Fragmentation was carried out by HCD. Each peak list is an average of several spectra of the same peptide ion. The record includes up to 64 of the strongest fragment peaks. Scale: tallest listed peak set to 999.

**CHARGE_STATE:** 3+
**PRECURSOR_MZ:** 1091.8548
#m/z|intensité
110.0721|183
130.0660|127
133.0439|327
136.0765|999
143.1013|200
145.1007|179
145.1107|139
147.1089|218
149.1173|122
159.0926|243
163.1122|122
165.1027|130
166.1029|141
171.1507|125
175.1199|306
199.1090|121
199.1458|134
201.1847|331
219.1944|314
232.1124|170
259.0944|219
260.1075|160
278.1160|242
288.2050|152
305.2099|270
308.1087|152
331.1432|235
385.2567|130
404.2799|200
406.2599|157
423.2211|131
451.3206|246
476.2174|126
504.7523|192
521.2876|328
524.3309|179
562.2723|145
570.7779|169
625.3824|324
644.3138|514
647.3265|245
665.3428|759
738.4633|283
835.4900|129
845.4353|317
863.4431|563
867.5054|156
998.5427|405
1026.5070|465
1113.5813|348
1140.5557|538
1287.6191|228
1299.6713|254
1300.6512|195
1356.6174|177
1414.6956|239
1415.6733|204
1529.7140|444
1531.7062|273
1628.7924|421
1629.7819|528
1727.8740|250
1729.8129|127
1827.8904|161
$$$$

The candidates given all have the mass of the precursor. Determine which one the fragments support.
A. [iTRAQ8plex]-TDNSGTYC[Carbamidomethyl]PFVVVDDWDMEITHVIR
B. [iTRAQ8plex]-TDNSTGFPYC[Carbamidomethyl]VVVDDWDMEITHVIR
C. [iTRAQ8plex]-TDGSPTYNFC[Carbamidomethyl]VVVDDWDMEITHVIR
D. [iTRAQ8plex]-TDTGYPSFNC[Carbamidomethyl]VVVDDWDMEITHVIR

Selected: C, [iTRAQ8plex]-TDGSPTYNFC[Carbamidomethyl]VVVDDWDMEITHVIR.

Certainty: 99%
Peaks accounted for:
* 110.0721 = H immonium
* 133.0439 = C(cam) immonium
* 136.0765 = Y immonium
* 159.0926 = W immonium
* 171.1507 = internal VV-CO
* 175.1199 = y_1
* 199.1090 = internal PT
* 199.1458 = internal VV
* 232.1124 = internal C[Carbamidomethyl]V-CO
* 260.1075 = internal C[Carbamidomethyl]V
* 278.1160 = internal YN
* 288.2050 = y_2
* 305.2099 = intact tag
* 308.1087 = internal FC[Carbamidomethyl]
* 406.2599 = b_1
* 476.2174 = internal PTYN
* 521.2876 = b_2
* 524.3309 = y_4
* 625.3824 = y_5
* 647.3265 = b_4-H2O
* 665.3428 = b_4
* 738.4633 = y_6
* 845.4353 = b_6-H2O
* 863.4431 = b_6
* 867.5054 = y_7
* 998.5427 = y_8
* 1026.5070 = b_7
* 1113.5813 = y_9
* 1140.5557 = b_8
* 1287.6191 = b_9
* 1299.6713 = y_10
* 1414.6956 = y_11
* 1529.7140 = y_12
* 1628.7924 = y_13
* 1629.7819 = y_13 isotope
* 1727.8740 = y_14